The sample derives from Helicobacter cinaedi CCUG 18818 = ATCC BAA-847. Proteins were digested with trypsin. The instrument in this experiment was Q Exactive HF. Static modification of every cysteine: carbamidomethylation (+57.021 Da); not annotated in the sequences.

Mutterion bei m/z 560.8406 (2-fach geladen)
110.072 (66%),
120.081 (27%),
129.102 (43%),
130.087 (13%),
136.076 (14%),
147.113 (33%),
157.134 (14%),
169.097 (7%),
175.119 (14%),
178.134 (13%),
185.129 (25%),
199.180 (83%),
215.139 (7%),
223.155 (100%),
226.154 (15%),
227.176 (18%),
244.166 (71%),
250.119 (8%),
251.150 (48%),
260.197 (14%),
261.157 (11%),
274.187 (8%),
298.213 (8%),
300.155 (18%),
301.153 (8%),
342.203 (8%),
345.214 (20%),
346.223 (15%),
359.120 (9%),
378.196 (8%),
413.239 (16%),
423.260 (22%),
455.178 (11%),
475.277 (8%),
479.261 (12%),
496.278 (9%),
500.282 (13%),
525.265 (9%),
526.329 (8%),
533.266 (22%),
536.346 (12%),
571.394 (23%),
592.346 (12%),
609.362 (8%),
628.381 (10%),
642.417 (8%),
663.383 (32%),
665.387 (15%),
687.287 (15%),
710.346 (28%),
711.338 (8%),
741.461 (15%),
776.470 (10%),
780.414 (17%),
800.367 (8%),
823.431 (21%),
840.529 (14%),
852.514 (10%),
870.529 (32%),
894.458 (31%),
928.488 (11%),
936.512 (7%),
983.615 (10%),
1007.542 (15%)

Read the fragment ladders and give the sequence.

The precursor at m/z 560.8406 with charge 2+ has a neutral mass of 1119.667 Da.

y-ion ladder, read starting at the C-terminus, from H2O plus a proton (19.018):
y1 147.113: +128.095 = K
y2 244.166: +97.053 = P
y3 345.214: +101.048 = T
y 642.417: +297.203 = a gap (residues unknown)
y 870.529: +228.112 = a gap consistent with D + L/I, or E + V, or M + P
y 983.615: +113.086 = L/I
Last y -> MH+ (whole peptide): 137.06 = H

With a proton (1.007) as the starting point, the b ladder from the N-terminus reads:
b2 251.150: +250.143 = a gap consistent with H + L/I
b4 479.261: +228.111 = a gap consistent with D + L/I, or E + V, or M + P
b5 592.346: +113.085 = L/I
b6 663.383: +71.037 = A
b7 776.470: +113.087 = L/I
MH+ - H2O - last b ion: 326.19 = a gap (residues unknown)

From these steps alone: HL{228.111}LALTPK. Any L could be I.

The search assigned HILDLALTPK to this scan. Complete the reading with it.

LD accounts for the 228.111 gap (calc. 228.111).
Peptide mass: 1119.665 Da (calculated).

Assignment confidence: confident
Fragment ions: 110.072 = immonium H | 129.102 = y1-H2O | 130.087 = y1-NH3 | 147.113 = y1 | 223.155 = a2 | 226.154 = y2-H2O | 244.166 = y2 | 251.150 = b2 | 300.155 = int. DLA | 342.203 = int. ILD | 345.214 = y3 | 346.223 = b3-H2O | 413.239 = int. LDLA | 479.261 = b4 | 592.346 = b5 | 642.417 = y6 | 663.383 = b6 | 776.470 = b7 | 852.514 = y8-H2O | 870.529 = y8 | 983.615 = y9
Probable co-eluting peptide: IAIIGQFSSGK [z=2] - 185.129 = b2 | 298.213 = b3 | 378.196 = y4 | 525.265 = y5 | 710.346 = y7 | 823.431 = y8 | 936.512 = y9